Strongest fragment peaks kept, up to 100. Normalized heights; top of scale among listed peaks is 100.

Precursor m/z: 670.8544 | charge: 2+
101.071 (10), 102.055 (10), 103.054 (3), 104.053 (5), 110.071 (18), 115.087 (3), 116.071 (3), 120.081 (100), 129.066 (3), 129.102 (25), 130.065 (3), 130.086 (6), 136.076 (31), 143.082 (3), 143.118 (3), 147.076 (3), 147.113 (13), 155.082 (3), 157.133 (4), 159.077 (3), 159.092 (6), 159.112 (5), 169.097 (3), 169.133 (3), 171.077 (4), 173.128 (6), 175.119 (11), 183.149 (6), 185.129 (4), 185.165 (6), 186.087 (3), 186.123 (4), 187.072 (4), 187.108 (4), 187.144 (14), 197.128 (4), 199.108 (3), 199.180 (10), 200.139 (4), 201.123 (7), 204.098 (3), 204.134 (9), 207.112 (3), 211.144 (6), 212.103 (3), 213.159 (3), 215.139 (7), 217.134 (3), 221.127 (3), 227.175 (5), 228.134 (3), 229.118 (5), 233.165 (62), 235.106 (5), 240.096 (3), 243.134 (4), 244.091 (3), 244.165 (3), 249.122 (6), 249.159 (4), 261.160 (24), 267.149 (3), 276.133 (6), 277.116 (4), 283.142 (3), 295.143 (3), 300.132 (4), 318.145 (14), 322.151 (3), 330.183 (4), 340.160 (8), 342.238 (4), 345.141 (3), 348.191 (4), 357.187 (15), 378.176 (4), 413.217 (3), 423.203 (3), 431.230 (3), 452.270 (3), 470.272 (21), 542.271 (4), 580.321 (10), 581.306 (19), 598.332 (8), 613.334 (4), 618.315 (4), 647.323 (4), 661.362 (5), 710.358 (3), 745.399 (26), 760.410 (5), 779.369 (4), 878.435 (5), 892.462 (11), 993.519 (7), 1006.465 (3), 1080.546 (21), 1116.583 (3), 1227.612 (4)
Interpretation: IFSTFFQLH(+15.99)GK
Assignment confidence: good
PTMs: oxidation on H9
Chemical formula: C65H93N15O16
Precursor mass error: +1.3 ppm
Bond coverage: 10 of 10
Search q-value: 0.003
Fragment matches: 101.071 [Q immonium], 110.071 [H immonium], 120.081 [F immonium], 129.102 [y1-H2O], 130.086 [y1-NH3], 147.113 [y1], 186.123 [y2-H2O], 187.108 [y2-NH3], 204.134 [y2], 207.112 [int. FS-CO], 221.127 [int. TF-CO], 233.165 [a2], 235.106 [int. FS], 249.122 [int. TF], 261.160 [b2], 267.149 [int. FF-CO], 276.133 [int. FQ], 295.143 [int. FF], 330.183 [b3-H2O], 340.160 [y3-NH3], 348.191 [b3], 357.187 [y3], 423.203 [int. FFQ], 431.230 [b4-H2O], 470.272 [y4], 542.271 [int. FQLH(+15.99)], 581.306 [y5-NH3], 598.332 [y5], 745.399 [y6], 892.462 [y7], 993.519 [y8], 1080.546 [y9], 1227.612 [y10]

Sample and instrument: The sample was obtained from Drosophila melanogaster. The peptides come from proteins digested with trypsin. How were the spectra acquired? On Q Exactive, using HCD.